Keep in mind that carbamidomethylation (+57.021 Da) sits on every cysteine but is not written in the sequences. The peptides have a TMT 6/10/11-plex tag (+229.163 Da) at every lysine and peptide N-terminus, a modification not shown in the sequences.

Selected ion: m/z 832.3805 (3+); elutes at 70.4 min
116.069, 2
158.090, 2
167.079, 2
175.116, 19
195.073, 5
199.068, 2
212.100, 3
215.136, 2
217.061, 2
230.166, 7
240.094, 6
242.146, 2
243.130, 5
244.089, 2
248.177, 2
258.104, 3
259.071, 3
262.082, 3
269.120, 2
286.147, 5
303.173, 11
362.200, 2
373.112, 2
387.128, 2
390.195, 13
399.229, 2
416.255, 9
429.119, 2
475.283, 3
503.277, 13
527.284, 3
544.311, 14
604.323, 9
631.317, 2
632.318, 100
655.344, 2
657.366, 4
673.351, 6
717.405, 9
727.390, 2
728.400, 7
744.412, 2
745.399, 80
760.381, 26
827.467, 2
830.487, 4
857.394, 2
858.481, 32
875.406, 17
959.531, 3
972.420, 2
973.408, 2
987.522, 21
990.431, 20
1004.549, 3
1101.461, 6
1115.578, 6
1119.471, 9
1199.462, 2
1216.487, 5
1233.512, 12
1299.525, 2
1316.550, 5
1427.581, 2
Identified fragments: y1 175.116, y2 303.173, y3 416.255, y4 544.311, y5 673.351, y6 760.381, y7 875.406, y8 990.431, y9 1119.471, y10 1233.512, b1 390.195, b2 503.277, b3 632.318, b4 745.399, b5 858.481, b6 987.522, b7 1115.578, y1-17 158.090, y2-17 286.147, y3-17 399.229, y4-17 527.284, y5-18 655.344, y7-18 857.394, y8-18 972.420, y8-17 973.408, y9-18 1101.461, y10-17 1216.487, y11-64 1316.550, b4-18 727.390, a1 362.200, a2 475.283, a3 604.323, a4 717.405, a5 830.487, a6 959.531, int(LE-28) 215.136, int(EQ-18) 240.094, int(QL) 242.146, int(LE) 243.130, int(NE) 244.089, int(EQ) 258.104, int(M(ox)N) 262.082, whole tag 230.166
Match: CLEILEQM(ox)NEDDSEQLQR
Est. probability: 99%
Other candidates: none
Calculated monoisotopic mass: 2494.1519 Da
Matched intensity: 90%
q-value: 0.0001
Organism: Mus musculus
Order not fixed by the main ion series: none

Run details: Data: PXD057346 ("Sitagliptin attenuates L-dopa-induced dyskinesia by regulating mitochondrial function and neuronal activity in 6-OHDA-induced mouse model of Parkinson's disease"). Taxonomy: Mus musculus. Recorded for this sample: run type: fraction series; material: striatum; mixed conditions: vehicle + L-dopa and sitagliptin + L-dopa; fraction: fraction 01. Digestion of the proteins employed trypsin. The measurements used Orbitrap Exploris 240 as the mass spectrometer and HCD for fragmentation.